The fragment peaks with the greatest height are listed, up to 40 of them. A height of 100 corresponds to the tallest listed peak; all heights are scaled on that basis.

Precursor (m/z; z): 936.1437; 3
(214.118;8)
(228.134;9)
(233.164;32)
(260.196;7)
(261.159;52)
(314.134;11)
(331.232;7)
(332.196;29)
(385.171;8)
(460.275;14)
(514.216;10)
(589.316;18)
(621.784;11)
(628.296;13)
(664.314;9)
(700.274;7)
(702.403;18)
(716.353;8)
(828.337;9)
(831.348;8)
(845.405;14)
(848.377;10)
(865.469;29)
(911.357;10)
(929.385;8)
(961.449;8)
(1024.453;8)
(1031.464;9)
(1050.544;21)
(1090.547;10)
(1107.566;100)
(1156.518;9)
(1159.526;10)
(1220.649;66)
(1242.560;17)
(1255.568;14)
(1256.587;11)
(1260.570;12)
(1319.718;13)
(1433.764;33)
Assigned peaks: 1107.57 y10 | 1220.65 y11 | 261.16 b2 | 1433.76 y13 | 233.16 a2 | 332.20 b3 | 865.47 y7 | 1050.54 y9 | 702.40 y6 | 589.32 y5 | 1242.56 b12-H2O | 845.41 b8 | 460.28 y4 | 1319.72 y12 | 1260.57 b12 | 314.13 int. PTD | 514.22 int. PTDAE | 1159.53 b11 | 1090.55 y10-NH3 | 1031.46 b10 | 228.13 int. IN | 214.12 int. NV | 716.35 b7 | 385.17 int. APTD | 331.23 y3 | 260.20 y2
Proposed peptides:
* IFAPTDAEGEQTINVIGNAYIEEAIK - 99%
Formula: C125H196N30O43; Calculated mass: 2805.4073 Da; Precursor mass error: +0.7 ppm; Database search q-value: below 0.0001; From protein: DNA-directed RNA polymerase subunit beta (rpoB, A0ABM5M3Q1); Residues: 349-374; Organism: Bacillus atrophaeus; Stretches of unproven order: I1-F2, P4-A7, G9-E10, N18-A19, I25-K26

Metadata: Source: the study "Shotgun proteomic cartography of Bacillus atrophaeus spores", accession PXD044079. The sample comes from Bacillus atrophaeus ATCC 9372. Conditions of this sample: strain: ATCC 9372; material: spores; extract: SDS-PAGE single band, trypsin digest. The peptides result from digestion with trypsin. Recorded on Q Exactive HF.